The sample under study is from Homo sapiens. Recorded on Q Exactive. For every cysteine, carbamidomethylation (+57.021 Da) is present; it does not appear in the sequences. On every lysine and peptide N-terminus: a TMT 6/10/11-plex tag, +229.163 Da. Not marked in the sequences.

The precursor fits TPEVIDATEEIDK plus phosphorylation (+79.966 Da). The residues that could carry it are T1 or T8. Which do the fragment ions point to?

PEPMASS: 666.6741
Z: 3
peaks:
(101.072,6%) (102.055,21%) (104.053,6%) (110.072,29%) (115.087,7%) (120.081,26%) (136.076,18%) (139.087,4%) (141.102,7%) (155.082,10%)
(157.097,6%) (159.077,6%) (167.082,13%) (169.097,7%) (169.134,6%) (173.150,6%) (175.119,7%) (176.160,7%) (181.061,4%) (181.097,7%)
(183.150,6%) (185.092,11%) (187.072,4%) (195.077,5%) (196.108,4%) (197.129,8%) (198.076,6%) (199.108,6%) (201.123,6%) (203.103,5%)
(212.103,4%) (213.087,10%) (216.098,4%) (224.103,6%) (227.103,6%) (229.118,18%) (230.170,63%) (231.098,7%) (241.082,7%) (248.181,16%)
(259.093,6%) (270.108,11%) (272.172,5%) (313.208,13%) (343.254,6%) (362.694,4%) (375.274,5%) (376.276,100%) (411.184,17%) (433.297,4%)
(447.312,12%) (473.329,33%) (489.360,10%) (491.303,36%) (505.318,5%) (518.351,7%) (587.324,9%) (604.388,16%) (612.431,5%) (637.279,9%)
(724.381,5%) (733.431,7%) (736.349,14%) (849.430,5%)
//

Position of the modification: T1. Written out: T(+79.97)PEVIDATEEIDK. A fit to b1 at 411.184, b3 at 637.279 and b4 at 736.349 is obtained with T1 and not with T8.

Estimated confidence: 99%
Assigned peaks:
m/z 376.276: y1
m/z 491.303: y2
m/z 604.388: y3
m/z 733.431: y4
m/z 411.184: b1
m/z 637.279: b3
m/z 736.349: b4
m/z 849.430: b5
m/z 102.055: imm(E)
m/z 230.170: intact tag